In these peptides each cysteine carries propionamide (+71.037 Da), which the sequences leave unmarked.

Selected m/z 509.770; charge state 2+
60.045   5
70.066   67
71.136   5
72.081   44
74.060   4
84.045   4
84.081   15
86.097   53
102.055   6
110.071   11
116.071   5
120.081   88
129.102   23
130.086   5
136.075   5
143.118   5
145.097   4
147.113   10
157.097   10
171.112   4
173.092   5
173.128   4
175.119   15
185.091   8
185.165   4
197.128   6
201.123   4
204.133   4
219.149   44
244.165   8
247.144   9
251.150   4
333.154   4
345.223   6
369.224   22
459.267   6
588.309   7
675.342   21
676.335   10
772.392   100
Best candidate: VFPSENGLR - 0.99
Mods: none
Molecular formula: C45H71N13O14
Monoisotopic mass: 1017.5243 Da
Backbone bonds with an ion: 6 of 8
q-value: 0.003
Protein's organism: Escherichia coli
Neutral mass: 1017.525 Da
Fragment annotation:
60.045   5 [imm(S)]
70.066   67 [imm(P)]
71.136   5 [none]
72.081   44 [imm(V)]
74.060   4 [none]
84.045   4 [imm(E-H2O)]
84.081   15 [none]
86.097   53 [imm(L/I)]
102.055   6 [imm(E)]
110.071   11 [none]
116.071   5 [none]
120.081   88 [imm(F)]
129.102   23 [none]
130.086   5 [none]
136.075   5 [none]
143.118   5 [internal-GL-CO]
145.097   4 [none]
147.113   10 [none]
157.097   10 [internal-PS-CO]
171.112   4 [internal-GL]
173.092   5 [none]
173.128   4 [none]
175.119   15 [y1]
185.091   8 [internal-PS]
185.165   4 [none]
197.128   6 [none]
201.123   4 [none]
204.133   4 [none]
219.149   44 [a2]
244.165   8 [none]
247.144   9 [b2]
251.150   4 [none]
333.154   4 [none]
345.223   6 [y3]
369.224   22 [none]
459.267   6 [y4]
588.309   7 [y5]
675.342   21 [y6]
676.335   10 [none]
772.392   100 [y7]

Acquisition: Source organism: Homo sapiens. Sample details: strain: SH-SY5Y; material: cell lysate tryptic digest (pooled, untreated cells); treatment: tyrosinase conversion; dose: tyrosinase:peptide 1:1. Digested with trypsin. Data acquired on Q Exactive.